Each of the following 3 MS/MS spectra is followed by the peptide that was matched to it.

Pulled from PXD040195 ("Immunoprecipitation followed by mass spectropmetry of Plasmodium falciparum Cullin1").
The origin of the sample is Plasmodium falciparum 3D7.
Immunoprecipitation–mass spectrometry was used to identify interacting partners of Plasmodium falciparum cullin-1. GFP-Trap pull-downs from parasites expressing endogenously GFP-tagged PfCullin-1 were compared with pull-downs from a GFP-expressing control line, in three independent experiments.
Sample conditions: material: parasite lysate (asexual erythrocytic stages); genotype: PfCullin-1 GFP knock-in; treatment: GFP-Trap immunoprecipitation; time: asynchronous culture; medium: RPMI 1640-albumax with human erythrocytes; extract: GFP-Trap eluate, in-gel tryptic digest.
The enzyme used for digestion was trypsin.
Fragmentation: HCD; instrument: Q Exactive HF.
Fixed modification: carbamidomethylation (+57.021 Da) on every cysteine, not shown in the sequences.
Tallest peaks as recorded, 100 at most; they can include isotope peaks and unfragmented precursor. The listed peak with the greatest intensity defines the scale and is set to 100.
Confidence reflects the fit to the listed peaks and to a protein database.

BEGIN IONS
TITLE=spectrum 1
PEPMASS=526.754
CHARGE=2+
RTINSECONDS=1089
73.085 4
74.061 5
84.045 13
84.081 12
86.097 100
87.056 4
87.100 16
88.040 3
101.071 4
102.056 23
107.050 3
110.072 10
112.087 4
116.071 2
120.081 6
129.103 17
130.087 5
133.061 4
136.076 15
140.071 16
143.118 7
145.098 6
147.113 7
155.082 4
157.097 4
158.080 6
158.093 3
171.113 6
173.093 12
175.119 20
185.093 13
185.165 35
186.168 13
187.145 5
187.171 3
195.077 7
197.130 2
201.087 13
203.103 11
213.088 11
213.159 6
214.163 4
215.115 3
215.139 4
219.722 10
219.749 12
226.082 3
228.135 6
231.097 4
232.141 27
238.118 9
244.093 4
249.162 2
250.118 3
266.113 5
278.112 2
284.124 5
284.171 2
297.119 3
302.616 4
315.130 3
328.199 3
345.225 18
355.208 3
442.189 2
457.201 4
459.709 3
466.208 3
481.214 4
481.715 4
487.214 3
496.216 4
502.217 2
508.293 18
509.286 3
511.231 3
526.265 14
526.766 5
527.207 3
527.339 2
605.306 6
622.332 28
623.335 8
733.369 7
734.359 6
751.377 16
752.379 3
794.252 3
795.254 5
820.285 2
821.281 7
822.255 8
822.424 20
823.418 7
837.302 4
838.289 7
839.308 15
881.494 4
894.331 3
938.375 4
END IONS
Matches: {"ETAENYLGR": "99%"}
Modified residues: none | Bonds covered: 7 of 8 | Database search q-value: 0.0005 | Organism: Plasmodium falciparum | Observed mass: 1051.493 Da
Annotation:
175.119: y1
232.141: y2
345.225: y3
508.293: y4
622.332: y5
751.377: y6
822.424: y7
231.097: b2
158.093: y1-17
215.115: y2-17
328.199: y3-17
605.306: y5-17
733.369: y6-18
734.359: y6-17
213.088: b2-18
284.124: b3-18
102.056: a1
203.103: a2
143.118: internal LG-28
145.098: internal TA-28
155.082: internal TA-18
171.113: internal LG
173.093: internal TA
201.087: internal AE
226.082: internal EN-18
244.093: internal EN
250.118: internal NY-28
278.112: internal NY
297.119: internal AEN-18
315.130: internal AEN
74.061: imm(T)
84.045: imm(E-18)
86.097: imm(L/I)
87.056: imm(N)
112.087: imm(R-17)
136.076: imm(Y)
87.100: imm(L/I) isotope
623.335: y5 isotope
752.379: y6 isotope

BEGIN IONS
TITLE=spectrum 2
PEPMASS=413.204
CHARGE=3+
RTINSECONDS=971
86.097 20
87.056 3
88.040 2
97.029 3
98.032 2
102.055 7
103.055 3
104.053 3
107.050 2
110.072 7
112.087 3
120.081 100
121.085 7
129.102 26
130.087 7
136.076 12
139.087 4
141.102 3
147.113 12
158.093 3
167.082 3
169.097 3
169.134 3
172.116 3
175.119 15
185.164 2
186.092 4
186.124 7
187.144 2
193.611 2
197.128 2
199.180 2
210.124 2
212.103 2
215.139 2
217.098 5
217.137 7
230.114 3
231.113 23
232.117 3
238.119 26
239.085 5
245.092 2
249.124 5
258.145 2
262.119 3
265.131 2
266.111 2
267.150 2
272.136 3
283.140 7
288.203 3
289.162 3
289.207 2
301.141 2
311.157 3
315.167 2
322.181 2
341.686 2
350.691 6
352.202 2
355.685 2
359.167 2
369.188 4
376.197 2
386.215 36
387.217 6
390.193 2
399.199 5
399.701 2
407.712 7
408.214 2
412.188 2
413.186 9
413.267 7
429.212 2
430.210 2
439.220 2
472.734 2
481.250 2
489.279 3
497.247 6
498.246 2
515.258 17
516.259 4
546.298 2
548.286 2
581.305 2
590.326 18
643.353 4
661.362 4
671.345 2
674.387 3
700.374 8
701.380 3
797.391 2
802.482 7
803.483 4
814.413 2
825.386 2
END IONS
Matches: {"EFFNGKEPNR": "99%"}
Modified residues: none | Bonds covered: 8 of 9 | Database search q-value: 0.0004 | Observed mass: 1236.590 Da
Annotation:
175.119: y1
289.162: y2
386.215: y3
193.611: y3(2+)
515.258: y4
643.353: y5
322.181: y5(2+)
700.374: y6
350.691: y6(2+)
814.413: y7
407.712: y7(2+)
481.250: y8(2+)
158.093: y1-17
272.136: y2-17
369.188: y3-17
497.247: y4-18
341.686: y6-18(2+)
797.391: y7-17
399.199: y7-17(2+)
472.734: y8-17(2+)
102.055: a1
249.124: a2
186.124: internal GK
212.103: internal PN
258.145: internal KE
262.119: internal FN
315.167: internal GKE
429.212: internal NGKE
87.056: imm(N)
112.087: imm(R-17)
120.081: imm(F)
121.085: imm(F) isotope
387.217: y3 isotope
399.701: y7-17(2+) isotope
408.214: y7(2+) isotope
498.246: y4-18 isotope
516.259: y4 isotope
701.380: y6 isotope

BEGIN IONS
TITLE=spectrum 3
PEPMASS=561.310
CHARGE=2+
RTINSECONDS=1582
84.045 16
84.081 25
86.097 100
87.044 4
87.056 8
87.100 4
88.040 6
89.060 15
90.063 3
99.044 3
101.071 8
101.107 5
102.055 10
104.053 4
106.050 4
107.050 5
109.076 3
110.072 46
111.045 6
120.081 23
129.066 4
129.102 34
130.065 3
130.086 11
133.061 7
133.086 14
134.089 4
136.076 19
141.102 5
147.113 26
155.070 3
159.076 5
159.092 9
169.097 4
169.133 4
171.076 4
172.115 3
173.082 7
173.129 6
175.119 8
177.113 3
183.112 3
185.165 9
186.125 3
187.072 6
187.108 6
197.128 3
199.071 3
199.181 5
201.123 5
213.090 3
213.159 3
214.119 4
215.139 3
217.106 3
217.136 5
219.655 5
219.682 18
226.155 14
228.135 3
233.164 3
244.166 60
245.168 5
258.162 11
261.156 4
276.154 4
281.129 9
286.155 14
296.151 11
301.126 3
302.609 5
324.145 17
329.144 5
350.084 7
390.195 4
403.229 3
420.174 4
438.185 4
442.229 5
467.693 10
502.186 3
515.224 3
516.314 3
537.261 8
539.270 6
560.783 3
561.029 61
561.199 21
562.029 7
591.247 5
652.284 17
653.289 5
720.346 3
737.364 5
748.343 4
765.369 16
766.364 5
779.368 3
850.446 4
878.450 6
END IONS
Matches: {"HWNVDLIPK": "99%"}
Modified residues: none | Bonds covered: 7 of 8 | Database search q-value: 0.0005 | Organism: Plasmodium falciparum | Observed mass: 1120.605 Da
Annotation:
147.113: y1
244.166: y2
324.145: b2
438.185: b3
537.261: b4
652.284: b5
765.369: b6
878.450: b7
129.102: y1-18
130.086: y1-17
226.155: y2-18
420.174: b3-18
748.343: b6-17
296.151: a2
329.144: internal NVD
442.229: internal NVDL
515.224: internal WNVD
84.081: imm(K-17)
86.097: imm(L/I)
87.056: imm(N)
88.040: imm(D)
101.107: imm(K)
110.072: imm(H)
159.092: imm(W)
87.100: imm(L/I) isotope
245.168: y2 isotope
653.289: b5 isotope